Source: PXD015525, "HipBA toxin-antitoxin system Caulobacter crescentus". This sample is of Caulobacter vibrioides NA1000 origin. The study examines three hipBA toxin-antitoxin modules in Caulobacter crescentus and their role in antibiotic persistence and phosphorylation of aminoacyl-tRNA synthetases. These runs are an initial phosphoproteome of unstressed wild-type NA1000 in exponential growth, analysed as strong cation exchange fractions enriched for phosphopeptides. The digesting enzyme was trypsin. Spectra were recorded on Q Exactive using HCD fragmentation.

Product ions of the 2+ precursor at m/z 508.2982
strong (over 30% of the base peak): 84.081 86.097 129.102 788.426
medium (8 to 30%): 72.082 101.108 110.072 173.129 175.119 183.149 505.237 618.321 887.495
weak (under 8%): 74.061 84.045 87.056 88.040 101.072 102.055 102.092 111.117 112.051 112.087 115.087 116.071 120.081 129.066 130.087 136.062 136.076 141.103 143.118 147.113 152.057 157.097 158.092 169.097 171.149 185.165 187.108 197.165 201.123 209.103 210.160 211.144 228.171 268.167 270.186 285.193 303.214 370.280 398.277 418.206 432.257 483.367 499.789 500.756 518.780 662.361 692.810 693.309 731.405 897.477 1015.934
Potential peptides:
1) KVGLLSGGER - 0.99
Elemental formula: C43H78N14O14
Precursor mass error: -0.3 ppm
Bond coverage: 7 of 9
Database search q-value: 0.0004
From protein: Energy-dependent translational throttle protein EttA (ettA, A0A0H3CA59)
Position in protein: 441-450
Measured neutral mass: 1014.582 Da
Explained peaks: y1 175.119, y4 418.206, y5 505.237, y6 618.321, y7 731.405, y8 788.426, y9 887.495, b2 228.171, b3 285.193, b4 398.277, y1-NH3 158.092, b2-H2O 210.160, b2-NH3 211.144, b3-NH3 268.167, a1 101.108, a4 370.280, precursor-NH3++ 499.789, immonium V 72.082, immonium E-H2O 84.045, immonium K-NH3 84.081, immonium L/I 86.097, immonium E 102.055, immonium R-NH3 112.087